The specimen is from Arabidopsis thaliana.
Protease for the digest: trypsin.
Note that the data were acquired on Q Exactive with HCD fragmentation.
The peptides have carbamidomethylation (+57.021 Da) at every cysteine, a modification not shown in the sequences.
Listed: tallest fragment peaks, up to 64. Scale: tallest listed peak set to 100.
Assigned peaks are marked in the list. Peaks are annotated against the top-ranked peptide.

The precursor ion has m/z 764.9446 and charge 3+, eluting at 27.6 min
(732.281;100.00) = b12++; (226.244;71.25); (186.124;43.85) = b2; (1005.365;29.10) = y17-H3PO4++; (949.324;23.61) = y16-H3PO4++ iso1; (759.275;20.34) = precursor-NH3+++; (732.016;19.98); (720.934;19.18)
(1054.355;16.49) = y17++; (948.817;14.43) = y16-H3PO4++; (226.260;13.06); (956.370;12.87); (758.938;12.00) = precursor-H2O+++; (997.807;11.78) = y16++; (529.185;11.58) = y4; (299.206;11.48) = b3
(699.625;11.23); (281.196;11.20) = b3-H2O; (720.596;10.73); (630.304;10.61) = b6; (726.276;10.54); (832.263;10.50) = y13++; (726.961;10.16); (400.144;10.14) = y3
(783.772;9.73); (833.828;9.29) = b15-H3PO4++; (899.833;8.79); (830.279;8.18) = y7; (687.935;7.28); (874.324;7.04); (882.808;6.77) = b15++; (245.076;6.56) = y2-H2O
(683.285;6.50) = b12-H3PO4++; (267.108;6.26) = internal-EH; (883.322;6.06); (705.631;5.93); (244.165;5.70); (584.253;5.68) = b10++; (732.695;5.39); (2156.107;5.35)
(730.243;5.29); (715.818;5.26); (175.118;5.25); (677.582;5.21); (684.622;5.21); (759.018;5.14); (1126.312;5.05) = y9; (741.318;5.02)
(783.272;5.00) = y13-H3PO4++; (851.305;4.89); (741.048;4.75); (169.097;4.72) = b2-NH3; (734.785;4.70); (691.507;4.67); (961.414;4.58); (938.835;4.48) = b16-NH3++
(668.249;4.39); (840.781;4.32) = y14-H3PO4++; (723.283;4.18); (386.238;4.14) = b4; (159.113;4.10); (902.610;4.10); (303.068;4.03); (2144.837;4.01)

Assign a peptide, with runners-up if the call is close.
GKLSEDVRS(ph)DS(ph)EGEDEHED
ID confidence: secure
Also possible: nothing close

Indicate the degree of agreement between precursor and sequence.
Error +0.7 ppm vs. calculated m/z 764.9441.